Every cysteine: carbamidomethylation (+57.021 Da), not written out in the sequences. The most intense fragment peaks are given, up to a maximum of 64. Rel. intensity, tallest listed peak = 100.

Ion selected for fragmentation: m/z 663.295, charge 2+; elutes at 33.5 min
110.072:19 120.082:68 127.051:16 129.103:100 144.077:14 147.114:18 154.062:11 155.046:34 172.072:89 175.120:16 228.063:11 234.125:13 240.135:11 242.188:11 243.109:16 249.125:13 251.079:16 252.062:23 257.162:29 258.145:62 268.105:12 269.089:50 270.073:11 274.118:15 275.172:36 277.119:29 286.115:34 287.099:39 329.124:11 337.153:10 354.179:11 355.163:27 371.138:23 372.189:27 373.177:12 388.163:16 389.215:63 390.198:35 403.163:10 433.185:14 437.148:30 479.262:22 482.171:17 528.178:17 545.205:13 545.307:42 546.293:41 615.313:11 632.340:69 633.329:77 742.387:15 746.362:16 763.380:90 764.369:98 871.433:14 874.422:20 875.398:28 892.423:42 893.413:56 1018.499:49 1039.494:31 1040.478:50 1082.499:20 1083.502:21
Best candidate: NGNFEMSGVN[+0.9840]QK, probability 85%; NGN[+0.9840]FEMSGVNQK, probability 10%; N[+0.9840]GNFEMSGVNQK, probability 5%
The peaks do not settle the modification site.
Modifications: deamidation on N10
Molecular formula: C54H84N16O21S
Calculated mass: 1324.5718 Da
Cleavages seen: 9 of 11
Protein match: Alpha-1,3-mannosyl-glycoprotein 4-beta-N-acetylglucosaminyltransferase C (MGAT4C, Q9UBM8)
Order not shown by the fragments: N1-G2, G8-V9
Peak annotations, taking the likeliest candidate: 129.10 is y1-H2O, 764.37 is y7, 172.07 is b2, 633.33 is y6, 120.08 is immonium F, 258.15 is y2-NH3, 893.41 is y8, 269.09 is b3-NH3, 1040.48 is y9, 546.29 is y5, 275.17 is y2, 390.20 is y3, 286.12 is b3, 155.05 is b2-NH3, 257.16 is y2-H2O, 277.12 is FE internal, 875.40 is y8-H2O, 372.19 is y3-H2O, 147.11 is y1, 746.36 is y7-H2O, 433.19 is b4, 144.08 is a2, 545.21 is b5-NH3, 249.13 is FE-CO internal, 268.11 is b3-H2O, 373.18 is y3-NH3, 154.06 is b2-H2O, 615.31 is y6-H2O

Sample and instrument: The sample analysed here came from Homo sapiens. enzyme=trypsin. The fragments were produced by HCD.